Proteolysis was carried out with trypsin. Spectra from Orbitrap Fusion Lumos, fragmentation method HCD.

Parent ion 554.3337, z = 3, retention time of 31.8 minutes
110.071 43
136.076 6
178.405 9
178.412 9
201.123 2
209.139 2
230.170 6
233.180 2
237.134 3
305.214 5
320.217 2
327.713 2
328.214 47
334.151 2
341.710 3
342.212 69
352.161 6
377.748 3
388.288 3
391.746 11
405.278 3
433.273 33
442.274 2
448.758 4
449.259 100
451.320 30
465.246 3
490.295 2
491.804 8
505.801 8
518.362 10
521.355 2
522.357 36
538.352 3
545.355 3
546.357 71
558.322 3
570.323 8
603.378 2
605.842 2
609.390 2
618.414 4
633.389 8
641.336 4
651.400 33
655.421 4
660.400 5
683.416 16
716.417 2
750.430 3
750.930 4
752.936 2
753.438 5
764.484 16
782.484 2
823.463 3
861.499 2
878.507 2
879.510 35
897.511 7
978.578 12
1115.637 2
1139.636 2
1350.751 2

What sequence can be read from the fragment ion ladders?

The neutral mass of the precursor (m/z 554.3337, 3+) is 1659.979 Da.

y fragments, read from the C-terminus, starting with one water and one proton (19.018):
y1 451.320: +432.302 = K(+304.21)
y2 522.357: +71.037 = A
y3 651.400: +129.043 = E
y4 764.484: +113.084 = L/I
y5 879.510: +115.026 = D
y6 978.578: +99.068 = V
y7 1115.637: +137.059 = H
Delta mass, final y ion to intact peptide (MH+): 545.35 = maybe L/I + Q, after taking off the terminal +304.21; order not shown

b series, read from the N-terminus, beginning at a proton (1.007):
b1 433.273: +432.266 = Q with the terminal +304.21
b2 546.357: +113.084 = L/I
b3 683.416: +137.059 = H
b4 782.484: +99.068 = V
b5 897.511: +115.027 = D
b7 1139.636: +242.125 = maybe E + L/I; order not shown
Final b -> MH+ less water: 503.34 = maybe A + K(+304.21); order not shown

Match = (tmtpro)-QIHVDIEAK(tmtpro), mass (calc.) = 1659.981 Da. The mass differences alone cannot distinguish L from I.

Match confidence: almost certain, 99%
Assigned peaks: 110.071 [immonium H], 209.139 [HV-CO internal], 237.134 [HV internal], 305.214 [whole tag], 342.212 [b3++], 352.161 [HVD internal], 391.746 [b4++], 405.278 [a1+], 433.273 [b1+], 449.259 [b5++], 451.320 [y1+], 465.246 [IHVD internal], 505.801 [b6++], 518.362 [a2+], 522.357 [y2+], 546.357 [b2+], 558.322 [y7++], 570.323 [b7++], 605.842 [b8++], 633.389 [y3-H2O+], 651.400 [y3+], 655.421 [a3+], 683.416 [b3+], 764.484 [y4+], 782.484 [b4+], 861.499 [y5-H2O+], 879.510 [y5+], 897.511 [b5+], 978.578 [y6+], 1115.637 [y7+], 1139.636 [b7+]